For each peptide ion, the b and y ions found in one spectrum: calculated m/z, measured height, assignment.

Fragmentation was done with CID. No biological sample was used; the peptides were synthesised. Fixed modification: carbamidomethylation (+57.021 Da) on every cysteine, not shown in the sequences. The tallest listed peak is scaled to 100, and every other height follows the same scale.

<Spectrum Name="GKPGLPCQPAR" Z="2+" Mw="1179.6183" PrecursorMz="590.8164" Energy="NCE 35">
<m_z>498.258 728.351 995.509 453.282 449.732 1006.514 550.335 175.119 898.456 364.679 421.221 562.306 343.209 186.124 841.435 631.298 838.424 471.267 468.242 503.761 419.716 283.176 935.477 340.198 710.365 316.153 227.145 246.156</m_z>
<intensity>100 36 17 7 4 4 3 3 3 3 3 2 2 2 2 2 2 1 1 1 1 1 1 1 1 1 1 1</intensity>
<label>"y9²⁺" "y6" "y9" "b5" "y8²⁺" "b10" "b6" "y1" "y8" "y6²⁺" "y7²⁺" "y10²⁺" "y3" "b2" "y7" "y5" "b8" "y4" "b9²⁺" "b10²⁺" "b8²⁺" "b3" "b9" "b4" "b7" "y5²⁺" "b5²⁺" "y2"</label>
</Spectrum>

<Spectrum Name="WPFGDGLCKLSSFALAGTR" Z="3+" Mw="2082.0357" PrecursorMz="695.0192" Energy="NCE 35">
<m_z>948.985 826.925 900.459 909.479 588.346 517.309 822.447 735.415 674.821 740.901 933.392 840.416 655.848 404.225 631.305 783.874 660.278 333.188 603.256 875.935 773.362 1061.487 748.356 1022.563 531.247 712.390 431.208 488.229 904.445 954.969 276.167 368.211 455.243 1261.603 1174.571 1150.658 284.139 259.158 1310.688 1348.635 1495.704 1480.794 1423.773 1566.741 1679.825</m_z>
<intensity>100 83 79 63 56 43 38 36 33 33 33 32 31 30 29 28 26 26 25 21 20 20 19 17 12 12 12 11 10 10 7 6 5 5 4 4 4 2 1 1 1 1 1 1 1</intensity>
<label>"y18²⁺" "y16²⁺" "y17²⁺" "y9" "y6" "y5" "y8" "y7" "b12²⁺" "y14²⁺" "b8" "b15²⁺" "y12²⁺" "y4" "b11²⁺" "b14²⁺" "b6" "y3" "b5" "b16²⁺" "b7" "b9" "b13²⁺" "y10" "b9²⁺" "y13²⁺" "b3" "b4" "b17²⁺" "b18²⁺" "y2" "y7²⁺" "y9²⁺" "b11" "b10" "y11" "b2" "y5²⁺" "y12" "b12" "b13" "y14" "y13" "b14" "b15"</label>
</Spectrum>

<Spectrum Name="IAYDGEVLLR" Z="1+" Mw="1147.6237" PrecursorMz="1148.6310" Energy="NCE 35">
<m_z>686.420 500.355 801.446 861.435 748.351 964.510 401.287 649.283 1035.547 629.398 463.219 974.519 348.192</m_z>
<intensity>100 14 5 4 4 2 1 1 1 1 1 1 1</intensity>
<label>"y6" "y4" "y7" "b8" "b7" "y8" "y3" "b6" "y9" "y5" "b4" "b9" "b3"</label>
</Spectrum>

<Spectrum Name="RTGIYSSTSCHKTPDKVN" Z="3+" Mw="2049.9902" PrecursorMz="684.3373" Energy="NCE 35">
<m_z>740.354 625.783 572.304 846.394 673.352 910.441 959.976 643.812 801.446 1113.499 689.830 591.325 360.224 953.469 938.505 866.437 593.288 549.772 788.880 1250.558 475.251 897.428 868.917 477.238 947.952 401.227 1479.701 812.375 557.253 1378.653</m_z>
<intensity>100 65 63 63 62 59 57 36 32 28 22 22 20 20 16 12 11 9 7 5 4 4 3 3 3 3 3 2 1 1</intensity>
<label>"b13²⁺" "b11²⁺" "y5" "b15²⁺" "y6" "b16²⁺" "b17²⁺" "y11²⁺" "y7" "b10" "b12²⁺" "b5" "y3" "b9" "y8" "b8" "y10²⁺" "y9²⁺" "b14²⁺" "b11" "y4" "y16²⁺" "y15²⁺" "b9²⁺" "y17²⁺" "y7²⁺" "b13" "y14²⁺" "b10²⁺" "b12"</label>
</Spectrum>

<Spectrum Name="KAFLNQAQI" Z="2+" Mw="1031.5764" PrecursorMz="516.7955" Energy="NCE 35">
<m_z>451.248 773.430 460.292 901.489 387.219 702.393 574.335 573.299 260.160 459.256 200.139 686.383 347.208 331.198 833.452 351.700 904.489</m_z>
<intensity>100 63 42 40 26 23 21 20 19 15 9 9 9 8 6 5 1</intensity>
<label>"b8²⁺" "b7" "b4" "b8" "b7²⁺" "b6" "b5" "y5" "y2" "y4" "b2" "y6" "b3" "y3" "y7" "b6²⁺" "y8"</label>
</Spectrum>

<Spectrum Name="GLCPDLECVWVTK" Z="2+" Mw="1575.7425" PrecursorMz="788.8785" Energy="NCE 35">
<m_z>703.826 1246.614 331.143 623.810 533.308 921.450 1230.528 1044.449 1329.597 656.307 347.229 1034.534 1430.644 248.160 1406.644 1149.561 632.377 760.368 945.380 543.223 792.407 428.196 517.771 461.229 575.284</m_z>
<intensity>100 91 16 11 11 11 9 8 8 5 4 4 3 2 2 2 1 1 1 1 1 1 1 1 1</intensity>
<label>"y11²⁺" "y10" "b3" "y10²⁺" "y4" "y7" "b10" "b9" "b11" "b6" "y3" "y8" "b12" "y2" "y11" "y9" "y5" "y12²⁺" "b8" "b5" "y6" "b4" "y8²⁺" "y7²⁺" "y9²⁺"</label>
</Spectrum>

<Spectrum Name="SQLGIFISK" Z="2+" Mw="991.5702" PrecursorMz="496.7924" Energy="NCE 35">
<m_z>777.487 664.403 216.098 329.182 234.145 453.276 607.381 759.440 347.229 386.203 646.356 846.472 147.113 389.247 304.194 905.545</m_z>
<intensity>100 72 61 25 12 7 6 5 4 3 3 3 1 1 1 1</intensity>
<label>"y7" "y6" "b2" "b3" "y2" "y8²⁺" "y5" "b7" "y3" "b4" "b6" "b8" "y1" "y7²⁺" "y5²⁺" "y8"</label>
</Spectrum>

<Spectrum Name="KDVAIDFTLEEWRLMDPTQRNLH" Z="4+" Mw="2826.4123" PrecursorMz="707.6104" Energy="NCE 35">
<m_z>981.985 433.236 900.446 891.455 768.411 912.944 1151.058 969.486 848.423 642.346 680.342 667.363 865.464 527.319 1020.010 783.902 1093.544 729.365 767.708 1207.600 522.937 853.760 1243.118 890.462 802.409 858.951 924.472 384.709 789.414 1003.546 539.305 631.319 980.491 646.660 1261.631 1132.589 343.198 244.129 414.235 687.343 724.359 334.185 490.749 269.161 383.204 556.269 1111.531 535.275 616.650 721.026 445.735 815.746 1224.615 371.182 1447.710 327.502 502.277 270.156 1081.035 395.211 1030.511 1280.137 223.126 1603.812 289.159 264.163 1292.652 1336.679 1566.796 1380.716 207.621 1847.936</m_z>
<intensity>100 75 17 15 7 6 6 4 4 4 4 4 4 3 3 3 3 2 2 2 2 2 2 2 2 2 2 1 1 1 1 1 1 1 1 1 1 1 1 1 1 1 1 1 1 1 1 1 1 1 1 1 1 1 1 1 1 1 1 1 1 1 1 1 1 1 1 1 1 1 1 1</intensity>
<label>"b16²⁺" "y7²⁺" "y22³⁺" "b22³⁺" "y6" "y14²⁺" "y18²⁺" "y15²⁺" "y13²⁺" "b6" "y16³⁺" "y5" "y7" "b5" "y16²⁺" "y12²⁺" "y17²⁺" "y17³⁺" "y18³⁺" "y19²⁺" "y12³⁺" "b21³⁺" "y20²⁺" "b8" "b13²⁺" "b14²⁺" "b15²⁺" "y6²⁺" "b7" "b9" "y4" "b11²⁺" "y8" "y15³⁺" "b11" "b10" "b3" "b2" "b4" "b17³⁺" "b12²⁺" "y5²⁺" "y8²⁺" "y2" "y3" "y9²⁺" "y9" "b13³⁺" "b15³⁺" "b18³⁺" "b8²⁺" "b20³⁺" "y10" "y9³⁺" "b12" "y8³⁺" "b9²⁺" "y4²⁺" "b18²⁺" "b7²⁺" "b17²⁺" "b21²⁺" "y5³⁺" "b13" "y7³⁺" "b5²⁺" "y21²⁺" "b22²⁺" "y12" "y11" "b4²⁺" "b15"</label>
</Spectrum>

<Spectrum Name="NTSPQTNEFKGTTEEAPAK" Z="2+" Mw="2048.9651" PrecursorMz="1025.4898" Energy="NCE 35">
<m_z>874.429 917.945 903.442 1735.777 1178.605 1664.740 1421.691 1747.850 386.240 1522.738 315.203 968.468 1307.648 745.373 761.873 515.282 1535.697 1147.538 1031.537 952.437 1305.607 846.420 872.374 644.325 1406.655 1204.559 825.902 528.241 1903.867 832.874 916.919 516.272 743.332 768.352 654.328 1834.882 1019.443 602.783 400.183 303.130 868.392 629.289 574.273 452.225</m_z>
<intensity>100 48 38 25 19 13 12 11 11 10 10 9 8 7 6 6 5 5 5 5 4 4 4 3 3 2 2 1 1 1 1 1 1 1 1 1 1 1 1 1 1 1 1 1</intensity>
<label>"y16²⁺" "y17²⁺" "y9" "b16" "y11" "b15" "y13" "y16" "y4" "y14" "y3" "y18²⁺" "y12" "y7" "y14²⁺" "y5" "b14" "b10" "y10" "b18²⁺" "b12" "y8" "b8" "y6" "b13" "b11" "y15²⁺" "b5" "b18" "b15²⁺" "b17²⁺" "y10²⁺" "b7" "b14²⁺" "y12²⁺" "y17" "b9" "b11²⁺" "b4" "b3" "b16²⁺" "b6" "b10²⁺" "y9²⁺"</label>
</Spectrum>

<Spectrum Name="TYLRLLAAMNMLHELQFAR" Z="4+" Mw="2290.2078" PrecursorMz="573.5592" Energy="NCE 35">
<m_z>676.373 766.379 730.727 730.860 695.342 629.822 517.297 380.739 511.255 451.777 696.381 507.280 639.839 521.283 638.678 463.897 831.509 265.118 902.546 450.738 760.472 416.258 393.224 634.367 682.694 510.276 534.303 647.388 763.410 590.985 829.431 261.145 382.203 382.208 197.116 900.469 246.156 175.119 324.197 1033.586 420.217 300.828 885.973 950.003 338.522 378.202 586.644 706.373 317.687 1147.629 1013.553 957.514 822.921 1023.537 879.463 1258.636 1278.670</m_z>
<intensity>100 34 23 23 17 15 12 9 8 8 7 7 6 6 6 6 5 5 5 5 5 4 4 4 4 3 3 3 3 2 2 2 2 2 2 1 1 1 1 1 1 1 1 1 1 1 1 1 1 1 1 1 1 1 1 1 1</intensity>
<label>"y17³⁺" "y13²⁺" "y18³⁺" "y12²⁺" "y11²⁺" "y10²⁺" "b9²⁺" "b6²⁺" "y13³⁺" "b8²⁺" "b12²⁺" "y8²⁺" "b11²⁺" "y4" "y16³⁺" "y11³⁺" "b7" "b2" "b8" "y7²⁺" "b6" "b7²⁺" "y3" "y5" "b17³⁺" "b13³⁺" "b4" "b5" "y6" "b15³⁺" "b14²⁺" "y4²⁺" "y9³⁺" "y6²⁺" "y3²⁺" "y7" "y2" "y1" "b5²⁺" "b9" "y10³⁺" "y7³⁺" "b15²⁺" "b16²⁺" "y8³⁺" "b3" "y15³⁺" "b18³⁺" "y5²⁺" "b10" "y8" "y16²⁺" "y14²⁺" "b17²⁺" "y15²⁺" "y10" "b11"</label>
</Spectrum>